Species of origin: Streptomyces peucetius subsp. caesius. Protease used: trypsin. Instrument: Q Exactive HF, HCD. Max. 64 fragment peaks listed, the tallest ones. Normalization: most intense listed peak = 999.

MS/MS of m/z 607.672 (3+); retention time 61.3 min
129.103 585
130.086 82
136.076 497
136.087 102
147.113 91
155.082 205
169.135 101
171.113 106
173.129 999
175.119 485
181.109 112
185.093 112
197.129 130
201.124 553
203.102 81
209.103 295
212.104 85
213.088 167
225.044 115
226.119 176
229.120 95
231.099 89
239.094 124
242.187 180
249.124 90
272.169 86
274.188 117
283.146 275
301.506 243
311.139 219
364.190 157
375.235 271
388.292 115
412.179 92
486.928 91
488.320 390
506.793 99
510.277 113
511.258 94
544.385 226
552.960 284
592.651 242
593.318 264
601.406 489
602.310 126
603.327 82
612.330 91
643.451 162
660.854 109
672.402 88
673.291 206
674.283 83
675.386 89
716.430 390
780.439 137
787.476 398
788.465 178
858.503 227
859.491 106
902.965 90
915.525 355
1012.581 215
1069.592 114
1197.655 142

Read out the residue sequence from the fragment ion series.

A neutral mass of 1819.994 Da follows from the precursor at m/z 607.672 with charge 3+.

y series, reading in from the C-terminus, initial value water plus a proton (19.018):
y1 175.119: +156.101 = R
y2 274.188: +99.069 = V
y3 375.235: +101.047 = T
y4 488.320: +113.085 = L/I
y5 601.406: +113.086 = L/I
y6 716.430: +115.024 = D
y7 787.476: +71.046 = A
y8 858.503: +71.027 = A
y9 915.525: +57.022 = G
y10 1012.581: +97.056 = P
y11 1069.592: +57.011 = G
y? 1197.655: +128.063 = maybe Q, or A + G; order not shown
From the last y ion to the whole peptide (MH+): 623.35 = an open gap

b series, N-terminal end first, starting from the mass of a proton (1.007):
b2 201.124: +200.117 = maybe L/I + S, or T + V; order not shown
b3 364.190: +163.066 = Y
b4 511.258: +147.068 = F

Between the cleavages of b 511.258 and y 1197.655, by the precursor mass: 113.10 = L/I

Partial sequence: <200.117>YFL<128.063>GPGAADLLTVR. Read L as L or I.

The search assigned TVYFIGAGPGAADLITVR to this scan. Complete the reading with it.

- TV: calculated 200.116, observed 200.117
- GA: calculated 128.059, observed 128.063
The peptide's calculated mass is 1819.983 Da.

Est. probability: 0.99
Identified fragments: Y immonium (136.076) | internal-GP (155.082) | internal-IG (171.113) | a(2) (173.129) | y(1) (175.119) | b(2) (201.124) | internal-GPG (212.104) | internal-AGP (226.119) | internal-DL (229.120) | y(2) (274.188) | internal-YF-CO (283.146) | internal-YF (311.139) | b(3) (364.190) | y(3) (375.235) | y(4) (488.320) | y(10)²⁺ (506.793) | b(4) (511.258) | y(5) (601.406) | y(6) (716.430) | y(7) (787.476) | y(8) (858.503) | y(9) (915.525) | y(10) (1012.581) | y(11) (1069.592) | y(13) (1197.655)